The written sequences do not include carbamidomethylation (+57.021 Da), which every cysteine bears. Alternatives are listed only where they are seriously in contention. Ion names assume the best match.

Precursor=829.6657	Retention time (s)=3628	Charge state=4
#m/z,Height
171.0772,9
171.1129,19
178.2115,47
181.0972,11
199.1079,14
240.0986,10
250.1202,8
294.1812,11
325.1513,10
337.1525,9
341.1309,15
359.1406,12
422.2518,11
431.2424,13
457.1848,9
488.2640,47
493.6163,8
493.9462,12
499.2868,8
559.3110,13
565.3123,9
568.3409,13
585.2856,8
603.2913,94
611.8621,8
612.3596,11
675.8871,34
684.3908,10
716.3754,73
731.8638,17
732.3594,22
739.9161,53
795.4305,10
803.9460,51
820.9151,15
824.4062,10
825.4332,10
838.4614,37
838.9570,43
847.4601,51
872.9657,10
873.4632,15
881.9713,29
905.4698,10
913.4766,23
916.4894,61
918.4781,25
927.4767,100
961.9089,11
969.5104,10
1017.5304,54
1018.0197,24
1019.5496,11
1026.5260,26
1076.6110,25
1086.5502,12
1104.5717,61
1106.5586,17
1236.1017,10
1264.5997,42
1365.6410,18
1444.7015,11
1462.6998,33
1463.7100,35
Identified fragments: 294.1812 (y(2) +FK), 431.2424 (y(3) +H), 488.2640 (y(4) +G), 603.2913 (y(5) +N(+0.98)), 716.3754 (y(6) +L), 916.4894 (y(8) +SL), 1017.5304 (y(9) +T), 1104.5717 (y(10) +S), 1264.5997 (y(11) +C), 1365.6410 (y(12) +T), 1462.6998 (y(13) +P), 731.8638 (y(13)^2+), 422.2518 (b(4)), 568.3409 (b(10)^2+), 611.8621 (b(11)^2+ +S), 675.8871 (b(12)^2+ +Q), 739.9161 (b(13)^2+ +Q), 493.6163 (b(13)^3+), 803.9460 (b(14)^2+ +Q), 847.4601 (b(15)^2+ +S), 565.3123 (b(15)^3+), 927.4767 (b(16)^2+ +C), 1026.5260 (b(18)^2+ +PT), 1086.5502 (y(10)-H2O), 1444.7015 (y(13)-H2O), 795.4305 (b(14)-NH3^2+), 838.4614 (b(15)-H2O^2+), 838.9570 (b(15)-NH3^2+), 918.4781 (b(16)-H2O^2+), 1018.0197 (b(18)-NH3^2+), 171.1129 (internal PT-CO), 181.0972 (internal PT-H2O), 199.1079 (internal PT), 341.1309 (internal CPT-H2O), 359.1406 (internal CPT), 457.1848 (internal N(+0.98)GHF), 493.9462 (b(13)^3+ M+1), 612.3596 (b(11)^2+ M+1), 732.3594 (y(13)^2+ M+1), 1463.7100 (y(13) M+1)
Likeliest peptide: KGHVLFRPTVSQQQSCPTCSTSLLN(+0.98)GHFK (confidence 0.99)
Formula: C143H227N43O44S2; Calculated monoisotopic mass: 3314.6289 Da; Mass error: +1.5 ppm; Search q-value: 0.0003

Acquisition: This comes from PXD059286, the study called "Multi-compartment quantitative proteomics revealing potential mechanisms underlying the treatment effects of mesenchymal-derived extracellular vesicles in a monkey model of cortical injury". The material is from Macaca mulatta. The sample: material: depleted plasma; health: cortical injury of primary motor cortex; time: 14 days after injury (before second infusion). Digestion of the proteins employed trypsin. Spectra from Orbitrap Fusion Lumos, fragmentation method HCD.